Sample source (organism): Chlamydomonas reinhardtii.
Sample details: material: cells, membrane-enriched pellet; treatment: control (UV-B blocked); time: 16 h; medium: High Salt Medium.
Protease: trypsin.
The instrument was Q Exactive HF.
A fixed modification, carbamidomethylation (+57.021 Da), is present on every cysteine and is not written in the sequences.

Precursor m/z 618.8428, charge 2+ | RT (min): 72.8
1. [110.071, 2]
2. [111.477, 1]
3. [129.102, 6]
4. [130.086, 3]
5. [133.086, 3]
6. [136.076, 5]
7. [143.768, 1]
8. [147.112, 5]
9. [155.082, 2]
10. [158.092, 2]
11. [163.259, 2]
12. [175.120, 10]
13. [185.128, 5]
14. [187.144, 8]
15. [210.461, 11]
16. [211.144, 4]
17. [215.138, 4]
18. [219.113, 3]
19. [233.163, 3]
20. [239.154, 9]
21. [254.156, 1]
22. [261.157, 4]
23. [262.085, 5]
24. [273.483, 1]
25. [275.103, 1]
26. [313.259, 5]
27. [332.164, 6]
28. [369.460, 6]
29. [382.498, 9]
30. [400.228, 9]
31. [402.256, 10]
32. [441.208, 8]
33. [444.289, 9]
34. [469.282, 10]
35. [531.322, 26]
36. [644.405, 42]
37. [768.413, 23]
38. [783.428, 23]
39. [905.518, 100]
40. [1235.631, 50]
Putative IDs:
#1 ALM[+15.9949]NFLSGVLR (confident)
Mods: oxidation on M3; Formula: C55H93N15O15S; Calculated mass: 1235.6696 Da; Matched intensity: 48%; Backbone bonds with an ion: 6 of 10; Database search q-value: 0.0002; Taxon: Chlamydomonas reinhardtii
Peak annotations: 158.092 y1-NH3, 175.120 y1, 185.128 b2, 233.163 internal FL-CO, 261.157 internal FL, 262.085 internal M[+15.9949]N, 332.164 b3, 444.289 y4, 531.322 y5, 644.405 y6, 905.518 y8